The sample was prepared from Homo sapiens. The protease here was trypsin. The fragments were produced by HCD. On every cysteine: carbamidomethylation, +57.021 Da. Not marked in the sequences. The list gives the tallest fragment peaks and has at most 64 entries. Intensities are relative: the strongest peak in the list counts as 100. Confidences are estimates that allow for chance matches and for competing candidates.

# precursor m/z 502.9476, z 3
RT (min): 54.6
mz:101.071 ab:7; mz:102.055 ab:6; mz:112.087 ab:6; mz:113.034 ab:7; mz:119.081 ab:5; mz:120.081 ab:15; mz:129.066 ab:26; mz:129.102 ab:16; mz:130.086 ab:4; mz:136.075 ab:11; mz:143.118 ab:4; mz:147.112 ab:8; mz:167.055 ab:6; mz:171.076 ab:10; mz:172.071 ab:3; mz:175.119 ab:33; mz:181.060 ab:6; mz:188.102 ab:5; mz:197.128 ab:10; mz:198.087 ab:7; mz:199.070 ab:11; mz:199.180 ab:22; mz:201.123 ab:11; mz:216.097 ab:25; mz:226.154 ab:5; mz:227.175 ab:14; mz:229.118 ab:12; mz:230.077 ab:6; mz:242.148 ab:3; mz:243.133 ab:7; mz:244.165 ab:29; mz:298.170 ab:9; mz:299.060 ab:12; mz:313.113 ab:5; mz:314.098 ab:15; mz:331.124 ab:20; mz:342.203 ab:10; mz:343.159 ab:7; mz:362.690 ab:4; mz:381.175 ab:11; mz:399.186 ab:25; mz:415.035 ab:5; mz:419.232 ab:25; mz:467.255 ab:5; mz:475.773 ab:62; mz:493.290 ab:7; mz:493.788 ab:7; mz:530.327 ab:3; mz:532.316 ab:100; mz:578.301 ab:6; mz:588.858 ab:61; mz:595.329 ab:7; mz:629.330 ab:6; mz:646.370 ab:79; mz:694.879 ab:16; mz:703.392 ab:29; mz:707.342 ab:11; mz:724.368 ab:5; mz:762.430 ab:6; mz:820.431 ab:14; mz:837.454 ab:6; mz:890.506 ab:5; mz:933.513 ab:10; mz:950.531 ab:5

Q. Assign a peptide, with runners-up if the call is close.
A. TNDLLLLETYRR
ID confidence: 0.99
Lower-ranked matches: nothing close

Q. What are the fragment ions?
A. {"175.119": "y1", "595.329": "y4", "298.170": "y4 2+", "724.368": "y5", "362.690": "y5 2+", "837.454": "y6", "419.232": "y6 2+", "950.531": "y7", "475.773": "y7 2+", "532.316": "y8 2+", "588.858": "y9 2+", "646.370": "y10 2+", "703.392": "y11 2+", "216.097": "b2", "331.124": "b3", "578.301": "y4-NH3", "707.342": "y5-NH3", "820.431": "y6-NH3", "933.513": "y7-NH3", "467.255": "y7-NH3 2+", "694.879": "y11-NH3 2+", "198.087": "b2-H2O", "199.070": "b2-NH3", "313.113": "b3-H2O", "314.098": "b3-NH3", "188.102": "a2", "199.180": "int LL-CO", "201.123": "int DL-CO", "227.175": "int LL", "229.118": "int DL", "230.077": "int ND", "243.133": "int LE", "342.203": "int DLL", "343.159": "int NDL", "102.055": "imm E", "112.087": "imm R-NH3", "136.075": "imm Y"}

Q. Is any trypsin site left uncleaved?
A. 1 in total, after R11.

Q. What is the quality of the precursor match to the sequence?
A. Against the calculated m/z of 502.9473, the error is +0.5 ppm.